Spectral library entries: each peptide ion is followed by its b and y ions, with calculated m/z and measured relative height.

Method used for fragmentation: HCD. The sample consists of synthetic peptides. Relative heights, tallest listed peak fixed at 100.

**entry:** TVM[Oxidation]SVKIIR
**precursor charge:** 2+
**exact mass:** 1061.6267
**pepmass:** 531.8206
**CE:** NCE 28
175.119,16 [y1]  201.123,34 [b2]  288.203,6 [y2]  348.159,10 [b3]  358.245,2 [y6 2+]  401.287,12 [y3]  431.763,100 [y7 2+]  435.191,4 [b4]
481.297,24 [y8 2+]  529.382,32 [y4]  534.259,1 [b5]  628.450,14 [y5]  715.482,55 [y6]  775.438,3 [b7]  862.518,65 [y7]  888.522,2 [b8]
961.586,1 [y8]

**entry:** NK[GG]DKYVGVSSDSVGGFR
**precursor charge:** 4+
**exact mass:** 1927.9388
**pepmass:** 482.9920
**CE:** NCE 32
175.119,7 [y1]  190.108,2 [y3 2+]  218.619,3 [y4 2+]  322.187,5 [y2]  357.188,6 [b2]  379.209,9 [y3]  431.725,1 [b6 2+]  436.230,100 [y4]
460.235,3 [b7 2+]  472.215,2 [b3]  509.769,4 [b8 2+]  535.299,8 [y5]  553.285,3 [b9 2+]  596.801,1 [b10 2+]  600.310,2 [b4]  622.331,4 [y6]
654.315,5 [b11 2+]  697.831,2 [b12 2+]  737.358,1 [y7]  763.373,5 [b5]  862.442,7 [b6]  911.422,1 [y9]  919.463,5 [b7]  1018.532,7 [b8]
1105.564,3 [b9]

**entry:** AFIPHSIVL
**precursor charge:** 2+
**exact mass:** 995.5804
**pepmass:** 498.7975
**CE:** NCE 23
132.102,66 [y1]  219.113,73 [b2]  231.170,27 [y2]  332.197,17 [b3]  333.203,2 [y6 2+]  383.716,11 [b7 2+]  389.745,10 [y7 2+]  433.250,15 [b8 2+]
568.345,6 [y5]  653.341,7 [b6]  665.398,100 [y6]  766.425,48 [b7]  778.482,66 [y7]  865.493,81 [b8]  925.551,5 [y8]

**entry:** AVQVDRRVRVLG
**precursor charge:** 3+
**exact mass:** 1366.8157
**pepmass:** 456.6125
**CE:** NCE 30
171.113,12 [b2]  189.123,2 [y2]  299.171,12 [b3]  350.235,2 [y6 2+]  398.240,2 [b4]  413.238,2 [b7 2+]  428.285,100 [y7 2+]  513.267,8 [b5]
535.333,3 [y9 2+]  540.823,2 [b9 2+]  543.361,1 [y5]  590.357,13 [b10 2+]  599.362,12 [y10 2+]  648.897,1 [y11 2+]

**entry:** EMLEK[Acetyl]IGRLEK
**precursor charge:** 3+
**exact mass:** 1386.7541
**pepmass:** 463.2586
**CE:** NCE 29
147.113,13 [y1]  261.090,5 [b2]  276.155,2 [y2]  301.685,18 [y5 2+]  358.227,20 [y6 2+]  389.239,2 [y3]  443.279,72 [y7 2+]  507.801,78 [y8 2+]
545.341,1 [y4]  564.343,100 [y9 2+]  602.362,33 [y5]  629.863,6 [y10 2+]  715.446,29 [y6]  885.552,10 [y7]  1014.594,4 [y8]

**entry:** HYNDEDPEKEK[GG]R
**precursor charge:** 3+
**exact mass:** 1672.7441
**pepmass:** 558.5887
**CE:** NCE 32
175.119,5 [y1]  301.130,18 [b2]  337.701,6 [y4 2+]  417.257,12 [y2]  450.749,100 [y6 2+]  508.262,4 [y7 2+]  530.199,5 [b4]  546.299,14 [y3]
572.783,9 [y8 2+]  630.297,6 [y9 2+]  674.394,21 [y4]  687.318,6 [y10 2+]  768.850,11 [y11 2+]  774.269,22 [b6]  803.437,11 [y5]  900.490,15 [y6]

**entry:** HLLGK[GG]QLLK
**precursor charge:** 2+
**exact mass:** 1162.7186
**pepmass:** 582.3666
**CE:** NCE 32
147.113,17 [y1]  251.150,79 [b2]  260.197,11 [y2]  364.234,8 [b3]  373.281,5 [y3]  421.256,3 [b4]  452.772,6 [b7 2+]  501.340,4 [y4]
663.394,4 [b5]  743.477,4 [y5]  791.452,10 [b6]  800.499,31 [y6]  904.536,15 [b7]  913.583,100 [y7]  1017.620,11 [b8]  1026.667,39 [y8]

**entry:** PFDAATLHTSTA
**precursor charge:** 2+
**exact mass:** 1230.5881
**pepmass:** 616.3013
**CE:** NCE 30
191.103,24 [y2]  245.128,86 [b2]  360.155,100 [b3]  379.182,6 [y4]  427.214,31 [b8 2+]  431.193,34 [b4]  477.738,28 [b9 2+]  502.230,18 [b5]
516.241,62 [y5]  521.254,11 [b10 2+]  571.777,10 [b11 2+]  603.277,8 [b6]  629.325,18 [y6]  716.361,6 [b7]  730.373,28 [y7]  801.410,35 [y8]
853.420,13 [b8]  872.447,37 [y9]  954.468,4 [b9]  987.474,92 [y10]  1134.543,49 [y11]